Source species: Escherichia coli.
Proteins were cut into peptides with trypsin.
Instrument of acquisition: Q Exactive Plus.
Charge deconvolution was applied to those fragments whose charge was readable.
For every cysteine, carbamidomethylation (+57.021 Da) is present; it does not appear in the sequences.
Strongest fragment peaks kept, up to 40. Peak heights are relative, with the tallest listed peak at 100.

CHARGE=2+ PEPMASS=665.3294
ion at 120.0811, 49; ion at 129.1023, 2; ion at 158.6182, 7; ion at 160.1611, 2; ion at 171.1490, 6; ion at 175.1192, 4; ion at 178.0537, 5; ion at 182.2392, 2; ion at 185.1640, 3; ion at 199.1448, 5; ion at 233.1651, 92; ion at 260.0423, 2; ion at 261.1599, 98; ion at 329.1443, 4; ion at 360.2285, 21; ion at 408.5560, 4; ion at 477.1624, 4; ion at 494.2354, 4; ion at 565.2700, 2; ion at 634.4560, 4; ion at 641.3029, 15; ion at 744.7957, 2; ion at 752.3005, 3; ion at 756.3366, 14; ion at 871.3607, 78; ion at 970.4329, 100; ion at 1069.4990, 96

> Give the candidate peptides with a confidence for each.
1. FLVVDDFSTMR [confident, 99%]

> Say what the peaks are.
120.0811 = F immonium; 171.1490 = int(VV-CO); 175.1192 = y1; 199.1448 = int(VV); 233.1651 = a2; 261.1599 = b2; 360.2285 = b3; 494.2354 = y4; 641.3029 = y5; 756.3366 = y6; 871.3607 = y7; 970.4329 = y8; 1069.4990 = y9